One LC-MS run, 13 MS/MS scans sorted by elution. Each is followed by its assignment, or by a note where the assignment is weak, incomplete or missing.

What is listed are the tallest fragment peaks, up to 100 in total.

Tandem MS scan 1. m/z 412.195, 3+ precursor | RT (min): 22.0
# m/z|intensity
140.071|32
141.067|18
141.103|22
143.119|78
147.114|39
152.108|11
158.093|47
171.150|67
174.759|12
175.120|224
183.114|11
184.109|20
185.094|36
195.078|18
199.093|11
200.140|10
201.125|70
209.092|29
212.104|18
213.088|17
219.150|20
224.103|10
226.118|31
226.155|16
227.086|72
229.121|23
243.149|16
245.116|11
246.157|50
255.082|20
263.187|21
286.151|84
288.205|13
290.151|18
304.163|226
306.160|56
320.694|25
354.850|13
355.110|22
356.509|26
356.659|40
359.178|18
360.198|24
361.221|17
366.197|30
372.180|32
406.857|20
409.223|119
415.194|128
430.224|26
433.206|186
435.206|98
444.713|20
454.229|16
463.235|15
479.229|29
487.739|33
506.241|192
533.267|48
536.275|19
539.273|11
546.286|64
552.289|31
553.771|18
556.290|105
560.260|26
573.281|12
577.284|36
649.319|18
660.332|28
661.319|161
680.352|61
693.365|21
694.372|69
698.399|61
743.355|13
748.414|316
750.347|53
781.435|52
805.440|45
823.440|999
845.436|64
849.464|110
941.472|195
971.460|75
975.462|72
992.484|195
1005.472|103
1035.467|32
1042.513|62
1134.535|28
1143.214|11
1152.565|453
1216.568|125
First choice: QTC[+57.0215]M[+15.9949]K[+14.0157]FYAR
Assignment confidence: low
Identified fragments:
  175.120 y1
  246.157 y2
  409.223 y3
  556.290 y4
  698.399 y5
  845.436 y6
  1005.472 y7
  553.771 y8++
  158.093 y1-NH3
  539.273 y4-NH3
  781.435 y6-CH4SO
  941.472 y7-CH4SO
  1042.513 y8-CH4SO
  212.104 b2-H2O
  213.088 b2-NH3

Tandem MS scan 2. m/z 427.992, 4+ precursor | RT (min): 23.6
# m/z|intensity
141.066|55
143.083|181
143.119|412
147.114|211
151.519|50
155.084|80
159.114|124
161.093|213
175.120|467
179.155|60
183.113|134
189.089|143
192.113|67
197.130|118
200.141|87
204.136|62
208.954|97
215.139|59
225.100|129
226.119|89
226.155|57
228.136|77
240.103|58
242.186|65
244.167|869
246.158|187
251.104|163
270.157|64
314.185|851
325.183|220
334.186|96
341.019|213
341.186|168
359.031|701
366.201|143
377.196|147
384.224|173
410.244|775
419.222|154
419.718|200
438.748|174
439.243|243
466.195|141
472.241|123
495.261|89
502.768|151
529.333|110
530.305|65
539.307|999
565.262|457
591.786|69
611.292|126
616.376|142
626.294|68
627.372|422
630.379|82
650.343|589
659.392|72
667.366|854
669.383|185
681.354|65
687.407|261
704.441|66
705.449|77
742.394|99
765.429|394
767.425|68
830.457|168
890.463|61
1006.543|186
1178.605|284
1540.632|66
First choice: STVK[+14.0157]VSAQQVQGVHAR
Assignment confidence: high
Chemical formula: C72H125N25O23
Organism: Homo sapiens
Identified fragments:
  175.120 y1
  246.158 y2
  192.113 y3++
  539.307 y5
  270.157 y5++
  667.366 y6
  334.186 y6++
  189.089 b2
  529.333 b5
  616.376 b6
  687.407 b7
  650.343 y6-NH3
  439.243 y8-NH3++
  161.093 a2
  384.224 internal VQGV

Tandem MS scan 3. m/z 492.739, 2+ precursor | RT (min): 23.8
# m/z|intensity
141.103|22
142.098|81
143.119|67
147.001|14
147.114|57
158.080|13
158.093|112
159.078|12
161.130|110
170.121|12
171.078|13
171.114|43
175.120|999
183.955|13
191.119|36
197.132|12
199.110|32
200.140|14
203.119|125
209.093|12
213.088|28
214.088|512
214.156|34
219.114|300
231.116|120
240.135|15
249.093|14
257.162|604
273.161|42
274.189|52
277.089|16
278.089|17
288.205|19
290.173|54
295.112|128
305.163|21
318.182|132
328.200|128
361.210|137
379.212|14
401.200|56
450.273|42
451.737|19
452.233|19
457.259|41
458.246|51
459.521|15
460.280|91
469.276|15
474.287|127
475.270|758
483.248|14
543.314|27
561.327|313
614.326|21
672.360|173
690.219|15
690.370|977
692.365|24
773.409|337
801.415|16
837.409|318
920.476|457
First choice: FM[+15.9949]ETVAEK[+14.0157]
Assignment confidence: moderate
Competing matches: FM[+15.9949]ETVAE[+14.0157]K (very low)
Localization is not certain.
Organism: Homo sapiens
Identified fragments, assuming the first:
  161.130 y1
  290.173 y2
  361.210 y3
  460.280 y4
  561.327 y5
  690.370 y6
  837.409 y7
  295.112 b2
  143.119 y1-H2O
  543.314 y5-H2O
  672.360 y6-H2O
  773.409 y7-CH4SO
  231.116 b2-CH4SO

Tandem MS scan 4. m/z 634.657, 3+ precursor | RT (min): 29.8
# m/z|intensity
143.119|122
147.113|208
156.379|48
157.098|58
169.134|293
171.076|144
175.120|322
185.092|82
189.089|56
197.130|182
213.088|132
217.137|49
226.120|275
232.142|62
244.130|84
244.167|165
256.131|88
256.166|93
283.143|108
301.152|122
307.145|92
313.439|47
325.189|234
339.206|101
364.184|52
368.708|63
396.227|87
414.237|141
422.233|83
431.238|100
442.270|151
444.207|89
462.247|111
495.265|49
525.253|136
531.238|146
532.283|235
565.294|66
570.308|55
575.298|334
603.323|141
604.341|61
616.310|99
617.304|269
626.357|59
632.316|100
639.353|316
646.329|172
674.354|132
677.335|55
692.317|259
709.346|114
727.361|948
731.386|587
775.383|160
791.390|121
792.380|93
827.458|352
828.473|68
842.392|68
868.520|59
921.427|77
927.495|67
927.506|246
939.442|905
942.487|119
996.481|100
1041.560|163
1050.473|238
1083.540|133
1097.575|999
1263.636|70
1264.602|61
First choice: [+57.0215]-DKLPQPVQPDPVSHC[+57.0215]K
Assignment confidence: low
Competing matches: DK[+57.0215]LPQPVQPDPVSHC[+57.0215]K (very low)
Localization is not certain.
Identified fragments, assuming the first:
  147.113 y1
  307.145 y2
  444.207 y3
  531.238 y4
  727.361 y6
  364.184 y6++
  842.392 y7
  939.442 y8
  1263.636 y11
  632.316 y11++
  301.152 b2
  414.237 b3
  639.353 b5
  368.708 b6++
  709.346 y6-H2O
  921.427 y8-H2O
  1050.473 y9-NH3
  525.253 y9-H2O++
  283.143 b2-H2O
  396.227 b3-H2O
  325.189 internal QPV
  339.206 internal LPQ

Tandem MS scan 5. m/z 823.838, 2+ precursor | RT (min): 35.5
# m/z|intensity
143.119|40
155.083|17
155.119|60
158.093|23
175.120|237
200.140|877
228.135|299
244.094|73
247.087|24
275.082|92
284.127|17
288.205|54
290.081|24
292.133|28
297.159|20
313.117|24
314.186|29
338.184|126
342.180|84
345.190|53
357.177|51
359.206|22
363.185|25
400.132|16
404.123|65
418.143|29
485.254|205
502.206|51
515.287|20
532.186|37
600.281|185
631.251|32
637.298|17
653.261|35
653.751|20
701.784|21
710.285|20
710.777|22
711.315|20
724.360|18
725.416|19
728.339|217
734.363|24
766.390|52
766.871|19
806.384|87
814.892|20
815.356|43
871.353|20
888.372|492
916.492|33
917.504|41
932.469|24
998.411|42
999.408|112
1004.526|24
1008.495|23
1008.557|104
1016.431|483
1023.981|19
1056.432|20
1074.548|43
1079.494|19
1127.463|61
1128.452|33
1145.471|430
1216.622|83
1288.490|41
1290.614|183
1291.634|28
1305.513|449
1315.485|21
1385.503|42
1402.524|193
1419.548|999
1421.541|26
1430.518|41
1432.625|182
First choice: [+57.0215]-GLNC[+57.0215]EQC[+57.0215]QDFYR
Assignment confidence: moderate
Identified fragments:
  175.120 y1
  338.184 y2
  485.254 y3
  600.281 y4
  728.339 y5
  888.372 y6
  1016.431 y7
  1145.471 y8
  1305.513 y9
  653.261 y9++
  1419.548 y10
  710.285 y10++
  228.135 b2
  342.180 b3
  502.206 b4
  631.251 b5
  158.093 y1-NH3
  711.315 y5-NH3
  871.353 y6-NH3
  998.411 y7-H2O
  999.408 y7-NH3
  1127.463 y8-H2O
  1128.452 y8-NH3
  1288.490 y9-NH3
  1402.524 y10-NH3
  200.140 a2
  314.186 a3
  244.094 internal QD
  247.087 internal NC[+57.0215]-CO
  275.082 internal NC[+57.0215]
  290.081 internal C[+57.0215]E
  400.132 internal C[+57.0215]EQ-H2O
  404.123 internal NC[+57.0215]E
  418.143 internal C[+57.0215]EQ
  532.186 internal NC[+57.0215]EQ

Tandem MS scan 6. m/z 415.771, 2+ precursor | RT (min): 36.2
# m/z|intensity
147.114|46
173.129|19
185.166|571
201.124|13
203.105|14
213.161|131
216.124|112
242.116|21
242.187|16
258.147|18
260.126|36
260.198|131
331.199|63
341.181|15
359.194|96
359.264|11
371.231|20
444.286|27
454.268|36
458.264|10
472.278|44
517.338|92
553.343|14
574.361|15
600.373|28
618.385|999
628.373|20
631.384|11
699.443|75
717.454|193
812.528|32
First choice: unassigned

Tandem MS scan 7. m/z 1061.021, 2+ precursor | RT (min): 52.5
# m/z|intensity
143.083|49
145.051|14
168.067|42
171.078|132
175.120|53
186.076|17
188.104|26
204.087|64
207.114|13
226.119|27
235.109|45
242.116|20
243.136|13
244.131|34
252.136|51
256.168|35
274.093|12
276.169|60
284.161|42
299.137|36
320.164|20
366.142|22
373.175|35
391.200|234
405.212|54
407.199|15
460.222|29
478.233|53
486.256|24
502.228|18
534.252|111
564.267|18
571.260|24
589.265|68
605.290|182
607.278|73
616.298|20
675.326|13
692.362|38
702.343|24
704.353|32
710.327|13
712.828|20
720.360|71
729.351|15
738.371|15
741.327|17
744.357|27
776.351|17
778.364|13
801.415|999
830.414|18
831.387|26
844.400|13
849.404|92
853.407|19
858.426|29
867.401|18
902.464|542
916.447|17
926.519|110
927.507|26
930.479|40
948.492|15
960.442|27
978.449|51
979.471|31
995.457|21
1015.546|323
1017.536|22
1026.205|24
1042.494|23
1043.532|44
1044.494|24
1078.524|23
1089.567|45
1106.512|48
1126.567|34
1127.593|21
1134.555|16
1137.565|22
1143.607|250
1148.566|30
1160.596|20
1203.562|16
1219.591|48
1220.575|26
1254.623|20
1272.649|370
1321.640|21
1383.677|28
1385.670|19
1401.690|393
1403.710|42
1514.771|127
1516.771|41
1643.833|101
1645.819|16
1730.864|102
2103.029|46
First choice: AYK[+27.9949]SELEEQLTPVAEETR
Assignment confidence: high
Chemical formula: C91H145N23O35
Organism: Homo sapiens
Identified fragments:
  175.120 y1
  276.169 y2
  405.212 y3
  534.252 y4
  605.290 y5
  801.415 y7
  902.464 y8
  1015.546 y9
  1143.607 y10
  1272.649 y11
  1401.690 y12
  1514.771 y13
  1643.833 y14
  1730.864 y15
  235.109 b2
  391.200 b3
  478.233 b4
  607.278 b5
  720.360 b6
  849.404 b7
  978.449 b8
  1106.512 b9
  1219.591 b10
  1516.771 b13
  1383.677 y12-H2O
  460.222 b4-H2O
  589.265 b5-H2O
  702.343 b6-H2O
  831.387 b7-H2O
  960.442 b8-H2O
  207.114 a2
  692.362 a6
  226.119 internal K[+27.9949]S-H2O
  243.136 internal EL
  244.131 internal K[+27.9949]S
  320.164 internal YK[+27.9949]
  373.175 internal K[+27.9949]SE
  486.256 internal K[+27.9949]SEL

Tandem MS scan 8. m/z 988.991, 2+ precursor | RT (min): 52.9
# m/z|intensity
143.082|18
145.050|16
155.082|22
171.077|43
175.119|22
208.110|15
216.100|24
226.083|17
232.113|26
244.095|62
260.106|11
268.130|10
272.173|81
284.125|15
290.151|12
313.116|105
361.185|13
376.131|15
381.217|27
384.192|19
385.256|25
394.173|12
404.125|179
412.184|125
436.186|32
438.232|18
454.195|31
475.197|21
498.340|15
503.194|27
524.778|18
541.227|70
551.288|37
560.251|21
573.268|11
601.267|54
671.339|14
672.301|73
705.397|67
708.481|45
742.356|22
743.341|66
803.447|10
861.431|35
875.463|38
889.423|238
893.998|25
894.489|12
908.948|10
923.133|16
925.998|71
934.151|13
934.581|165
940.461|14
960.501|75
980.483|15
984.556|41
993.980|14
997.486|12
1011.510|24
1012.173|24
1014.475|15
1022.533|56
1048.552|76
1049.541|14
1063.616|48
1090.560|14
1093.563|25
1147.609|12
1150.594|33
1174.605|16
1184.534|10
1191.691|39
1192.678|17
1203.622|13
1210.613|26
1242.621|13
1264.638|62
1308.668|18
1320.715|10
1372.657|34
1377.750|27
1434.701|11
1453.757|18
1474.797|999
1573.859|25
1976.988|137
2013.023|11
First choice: [+57.0215]-GEC[+57.0215]VPGEQEPEPILIPR
Assignment confidence: moderate
Identified fragments:
  175.119 y1
  272.173 y2
  385.256 y3
  498.340 y4
  708.481 y6
  934.581 y8
  1063.616 y9
  1191.691 y10
  1320.715 y11
  1377.750 y12
  1474.797 y13
  1573.859 y14
  244.095 b2
  404.125 b3
  503.194 b4
  226.083 b2-H2O
  216.100 a2
  376.131 a3
  475.197 a4
  980.483 p-NH3++
  1976.988 p
  155.082 internal PG
  232.113 internal C[+57.0215]V-CO
  260.106 internal C[+57.0215]V
  284.125 internal PGE
  412.184 internal PGEQ
  541.227 internal PGEQE

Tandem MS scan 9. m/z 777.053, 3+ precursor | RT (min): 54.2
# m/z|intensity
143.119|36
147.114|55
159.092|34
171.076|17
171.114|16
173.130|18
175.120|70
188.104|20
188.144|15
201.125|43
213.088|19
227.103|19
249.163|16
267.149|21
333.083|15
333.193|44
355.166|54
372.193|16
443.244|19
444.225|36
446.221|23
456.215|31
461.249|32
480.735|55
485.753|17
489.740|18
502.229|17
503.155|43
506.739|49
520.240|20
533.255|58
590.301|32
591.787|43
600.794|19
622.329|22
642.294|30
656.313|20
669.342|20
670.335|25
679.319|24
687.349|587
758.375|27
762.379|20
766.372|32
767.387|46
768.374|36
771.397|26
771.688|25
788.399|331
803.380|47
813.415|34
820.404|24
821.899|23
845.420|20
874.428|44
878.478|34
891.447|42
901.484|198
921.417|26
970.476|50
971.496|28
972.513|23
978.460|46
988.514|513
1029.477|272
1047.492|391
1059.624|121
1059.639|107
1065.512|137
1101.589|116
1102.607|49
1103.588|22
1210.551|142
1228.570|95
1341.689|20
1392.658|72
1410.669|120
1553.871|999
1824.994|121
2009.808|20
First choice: QSNNK[+14.0157]YAASSYLSLTPEQWK
Assignment confidence: moderate
Identified fragments:
  147.114 y1
  333.193 y2
  461.249 y3
  590.301 y4
  687.349 y5
  788.399 y6
  901.484 y7
  988.514 y8
  1101.589 y9
  820.404 b7
  891.447 b8
  446.221 b8++
  978.460 b9
  489.740 b9++
  1065.512 b10
  533.255 b10++
  1228.570 b11
  771.397 b14++
  821.899 b15++
  443.244 y3-H2O
  444.225 y3-NH3
  669.342 y5-H2O
  670.335 y5-NH3
  971.496 y8-NH3
  485.753 y8-H2O++
  803.380 b7-NH3
  480.735 b9-H2O++
  1047.492 b10-H2O
  1210.551 b11-H2O
  1410.669 b13-H2O
  762.379 b14-H2O++
  813.415 b15-NH3++
  188.104 a2
  173.130 internal LS-CO
  201.125 internal LS
  227.103 internal PE
  355.166 internal PEQ
  456.215 internal TPEQ
  159.092 imm(W)

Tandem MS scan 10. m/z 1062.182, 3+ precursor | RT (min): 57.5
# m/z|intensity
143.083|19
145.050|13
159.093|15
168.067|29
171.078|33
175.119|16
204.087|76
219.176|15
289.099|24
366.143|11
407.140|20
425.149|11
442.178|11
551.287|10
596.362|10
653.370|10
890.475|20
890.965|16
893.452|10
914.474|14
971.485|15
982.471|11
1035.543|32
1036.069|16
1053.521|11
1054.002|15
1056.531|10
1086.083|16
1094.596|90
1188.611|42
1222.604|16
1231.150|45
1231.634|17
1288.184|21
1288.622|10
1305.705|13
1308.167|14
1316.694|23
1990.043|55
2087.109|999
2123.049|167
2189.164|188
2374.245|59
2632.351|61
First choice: YTC[+57.0215]QGNSWTPPISNSLTC[+57.0215]EKDTLTK[+42.0106]LK
Assignment confidence: very low
Competing matches: YTC[+57.0215]QGNSWTPPISNSLTC[+57.0215]EK[+42.0106]DTLTKLK (very low)
Localization is not certain.
Identified fragments, assuming the first:
  890.475 y15++
  1990.043 y17
  2087.109 y18
  1094.596 y19++
  2374.245 y20
  1231.150 y21++
  1288.184 y22++
  2632.351 y23
  1316.694 y23++
  425.149 b3
  1035.543 y18-NH3++
  1086.083 y19-NH3++
  1222.604 y21-NH3++
  1308.167 y23-NH3++
  407.140 b3-H2O
  1056.531 p-NH3+++
  289.099 internal C[+57.0215]Q
  159.093 imm(W)

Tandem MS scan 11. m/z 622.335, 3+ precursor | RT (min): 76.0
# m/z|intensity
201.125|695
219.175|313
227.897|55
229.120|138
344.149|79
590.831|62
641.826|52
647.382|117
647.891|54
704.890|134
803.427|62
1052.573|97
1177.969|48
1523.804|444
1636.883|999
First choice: DLLDDLKSELTGK[+14.0157]FEK
Assignment confidence: very low
Competing matches: DLLDDLKSE[+14.0157]LTGKFEK (very low); DLLDDLKSELTGKFE[+14.0157]K (very low)
Localization is not certain.
Identified fragments, assuming the first:
  1052.573 y9
  590.831 y10++
  647.382 y11++
  704.890 y12++
  1523.804 y13
  1636.883 y14
  229.120 b2
  641.826 b12-H2O++
  201.125 a2
  344.149 internal LDD

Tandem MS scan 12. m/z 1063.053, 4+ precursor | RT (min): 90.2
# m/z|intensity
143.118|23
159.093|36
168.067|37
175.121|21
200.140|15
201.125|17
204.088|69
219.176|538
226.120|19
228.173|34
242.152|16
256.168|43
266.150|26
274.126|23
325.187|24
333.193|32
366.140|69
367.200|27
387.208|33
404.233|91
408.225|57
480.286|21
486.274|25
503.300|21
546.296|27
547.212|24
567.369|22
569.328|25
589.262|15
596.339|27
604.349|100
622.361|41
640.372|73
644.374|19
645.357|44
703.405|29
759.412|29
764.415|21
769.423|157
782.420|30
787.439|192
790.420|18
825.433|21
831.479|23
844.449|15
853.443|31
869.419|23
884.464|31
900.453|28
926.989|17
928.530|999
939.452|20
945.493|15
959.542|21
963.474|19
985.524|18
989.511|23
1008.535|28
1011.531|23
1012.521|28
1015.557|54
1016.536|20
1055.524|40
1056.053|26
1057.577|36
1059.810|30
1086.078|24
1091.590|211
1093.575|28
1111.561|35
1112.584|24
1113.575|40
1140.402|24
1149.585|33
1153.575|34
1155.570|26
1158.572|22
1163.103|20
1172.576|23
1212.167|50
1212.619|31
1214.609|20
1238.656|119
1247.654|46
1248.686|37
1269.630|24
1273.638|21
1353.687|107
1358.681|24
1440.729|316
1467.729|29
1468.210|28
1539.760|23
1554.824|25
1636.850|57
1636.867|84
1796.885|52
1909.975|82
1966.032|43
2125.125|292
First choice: ANPTVTLFPPSSEELQANK[+14.0157]ATLVC[+57.0215]LISDFYPGAVTVAWK
Assignment confidence: very low
Competing matches: ANPTVTLFPPSSE[+14.0157]ELQANKATLVC[+57.0215]LISDFYPGAVTVAWK (very low); ANPTVTLFPPSSEE[+14.0157]LQANKATLVC[+57.0215]LISDFYPGAVTVAWK (very low)
Localization is not certain.
Identified fragments, assuming the first:
  333.193 y2
  404.233 y3
  503.300 y4
  604.349 y5
  703.405 y6
  831.479 y8
  928.530 y9
  1091.590 y10
  546.296 y10++
  1238.656 y11
  1353.687 y12
  1440.729 y13
  844.449 b8
  1212.619 b12
  1055.524 b20++
  1212.167 b23++
  387.208 y3-NH3
  486.274 y4-NH3
  825.433 y15-NH3++
  1011.531 b19-NH3++
  201.125 internal TV
  226.120 internal PGA
  242.152 internal LQ
  325.187 internal PGAV
  159.093 imm(W)

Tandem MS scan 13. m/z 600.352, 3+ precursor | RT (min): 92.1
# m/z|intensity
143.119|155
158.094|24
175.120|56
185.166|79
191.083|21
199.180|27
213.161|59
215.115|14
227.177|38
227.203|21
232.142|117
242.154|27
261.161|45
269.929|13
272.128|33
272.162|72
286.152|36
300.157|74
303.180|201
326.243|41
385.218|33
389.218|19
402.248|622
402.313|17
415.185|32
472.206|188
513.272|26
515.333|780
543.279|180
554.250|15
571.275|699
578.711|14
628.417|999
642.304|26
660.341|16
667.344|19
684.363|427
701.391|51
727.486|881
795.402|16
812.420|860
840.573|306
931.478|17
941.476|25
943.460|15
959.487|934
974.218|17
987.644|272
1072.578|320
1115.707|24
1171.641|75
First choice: [+57.0215]-IEDGVLQFLVLLVAGR
Assignment confidence: moderate
Identified fragments:
  175.120 y1
  232.142 y2
  303.180 y3
  402.248 y4
  515.333 y5
  628.417 y6
  727.486 y7
  840.573 y8
  987.644 y9
  1115.707 y10
  300.157 b2
  415.185 b3
  472.206 b4
  571.275 b5
  684.363 b6
  812.420 b7
  959.487 b8
  1072.578 b9
  1171.641 b10
  158.094 y1-NH3
  215.115 y2-NH3
  286.152 y3-NH3
  385.218 y4-NH3
  795.402 b7-NH3
  941.476 b8-H2O
  143.119 a1
  272.162 a2
  543.279 a5
  185.166 internal VL-CO
  199.180 internal LL-CO
  213.161 internal VL
  227.177 internal LL
  242.154 internal LQ
  261.161 internal FL
  272.128 internal DGV
  326.243 internal LVL
  389.218 internal LQF

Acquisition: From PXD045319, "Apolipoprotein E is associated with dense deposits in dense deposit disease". Material from Homo sapiens was analysed. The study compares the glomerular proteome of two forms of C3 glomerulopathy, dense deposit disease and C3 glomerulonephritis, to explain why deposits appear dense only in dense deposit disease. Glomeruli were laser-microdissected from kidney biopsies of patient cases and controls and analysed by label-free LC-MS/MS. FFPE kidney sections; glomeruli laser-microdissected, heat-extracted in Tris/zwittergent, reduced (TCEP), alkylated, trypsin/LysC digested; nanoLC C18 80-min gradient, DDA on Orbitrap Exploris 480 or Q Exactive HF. Sample conditions: material: laser-microdissected glomeruli (FFPE kidney biopsy); clinical group: dense deposit disease. Peptides were produced with trypsin as the protease.